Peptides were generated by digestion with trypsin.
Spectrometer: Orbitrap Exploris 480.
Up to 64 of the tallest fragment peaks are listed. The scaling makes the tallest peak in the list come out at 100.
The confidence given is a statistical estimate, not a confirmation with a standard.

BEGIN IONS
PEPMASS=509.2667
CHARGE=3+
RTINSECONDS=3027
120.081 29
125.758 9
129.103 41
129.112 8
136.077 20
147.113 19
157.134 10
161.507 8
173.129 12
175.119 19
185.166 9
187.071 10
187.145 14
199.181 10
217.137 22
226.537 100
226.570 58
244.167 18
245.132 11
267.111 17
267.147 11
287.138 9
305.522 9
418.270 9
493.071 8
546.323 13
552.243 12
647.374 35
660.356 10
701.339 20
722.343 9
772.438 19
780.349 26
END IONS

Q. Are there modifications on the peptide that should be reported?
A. No reportable modification.

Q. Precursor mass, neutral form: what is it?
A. 1524.778 Da. Working: subtract the proton mass 1.00728 from the m/z, then multiply by 3.

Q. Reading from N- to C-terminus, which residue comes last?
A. Lysine [K].

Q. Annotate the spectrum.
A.
147.11,y1+ +K
418.27,y4+ +ASL
546.32,y6+ +GA
647.37,y7+ +T
267.11,b2+ +EH
552.24,b5+ +LGD
780.35,b7+ +ID
129.10,y1-H2O+
287.14,GAAS internal

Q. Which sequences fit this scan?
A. EHLGDIDVTGAASLK
Estimated probability: 0.99

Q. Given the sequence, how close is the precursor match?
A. Referenced to the computed m/z of 509.2667, the error is -0.1 ppm.

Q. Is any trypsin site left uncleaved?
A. Missed sites: 0.

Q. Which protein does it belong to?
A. L-lactate dehydrogenase (cytochrome) (FOMPIDRAFT_84691, S8EJ16, Fomitopsis schrenkii), residues 74 to 88.

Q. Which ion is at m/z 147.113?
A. m/z 147.113 is due to y1+, that is, the last residue (K), charge 1+.